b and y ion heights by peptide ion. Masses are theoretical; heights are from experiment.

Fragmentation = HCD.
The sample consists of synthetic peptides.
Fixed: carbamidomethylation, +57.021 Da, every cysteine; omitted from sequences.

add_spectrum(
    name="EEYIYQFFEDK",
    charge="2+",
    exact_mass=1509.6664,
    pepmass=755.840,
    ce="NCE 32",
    peaks={
    147.113: (700, "y1"),
    259.092: (6699, "b2"),
    262.140: (2400, "y2"),
    391.182: (1700, "y3"),
    422.156: (2800, "b3"),
    488.724: (100, "y7(2+)"),
    535.240: (400, "b4"),
    538.251: (3601, "y4"),
    685.319: (5098, "y5"),
    698.303: (100, "b5"),
    813.378: (2400, "y6"),
    976.441: (10000, "y7"),
    1089.525: (2300, "y8"),
    1252.589: (1801, "y9")
}
)

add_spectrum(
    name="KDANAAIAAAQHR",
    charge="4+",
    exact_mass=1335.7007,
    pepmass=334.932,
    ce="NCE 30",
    peaks={
    175.119: (9302, "y1"),
    220.622: (400, "y3(2+)"),
    244.129: (1500, "b2"),
    256.140: (3701, "y4(2+)"),
    291.659: (5801, "y5(2+)"),
    312.178: (4299, "y2"),
    315.166: (2400, "b3"),
    327.178: (5498, "y6(2+)"),
    383.720: (700, "y7(2+)"),
    429.209: (2400, "b4"),
    440.236: (4500, "y3"),
    500.246: (6299, "b5"),
    511.274: (9902, "y4"),
    513.272: (900, "b11(2+)"),
    547.297: (500, "y11(2+)"),
    582.311: (10000, "y5"),
    653.348: (8901, "y6")
}
)

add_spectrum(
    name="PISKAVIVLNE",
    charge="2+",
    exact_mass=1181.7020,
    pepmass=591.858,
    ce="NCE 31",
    peaks={
    148.060: (2600, "y1"),
    211.144: (2700, "b2"),
    262.103: (10000, "y2"),
    298.176: (600, "b3"),
    355.234: (1500, "b7(2+)"),
    375.187: (2300, "y3"),
    404.768: (2900, "b8(2+)"),
    426.271: (1500, "b4"),
    461.310: (1300, "b9(2+)"),
    474.256: (600, "y4"),
    497.308: (1899, "b5"),
    587.340: (600, "y5"),
    596.377: (3701, "b6"),
    686.408: (700, "y6"),
    709.461: (5498, "b7"),
    808.529: (8101, "b8"),
    921.613: (3999, "b9"),
    972.572: (1200, "y9")
}
)

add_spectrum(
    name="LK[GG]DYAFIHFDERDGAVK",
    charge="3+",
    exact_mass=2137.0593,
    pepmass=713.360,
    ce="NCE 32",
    peaks={
    147.113: (4500, "y1"),
    356.229: (1300, "b2"),
    374.240: (1300, "y4"),
    471.256: (1500, "b3"),
    587.286: (4500, "y10(2+)"),
    643.828: (2100, "y11(2+)"),
    705.357: (1400, "b5"),
    717.362: (2900, "y12(2+)"),
    752.881: (2600, "y13(2+)"),
    774.410: (3799, "y7"),
    825.407: (5000, "b12(2+)"),
    834.412: (5000, "y14(2+)"),
    852.425: (1801, "b6"),
    882.921: (1100, "b13(2+)"),
    889.437: (3000, "y8"),
    891.926: (10000, "y15(2+)"),
    965.509: (1400, "b7"),
    1012.995: (2200, "y16(2+)"),
    1036.506: (5898, "y9"),
    1173.565: (4900, "y10"),
    1286.649: (1000, "y11")
}
)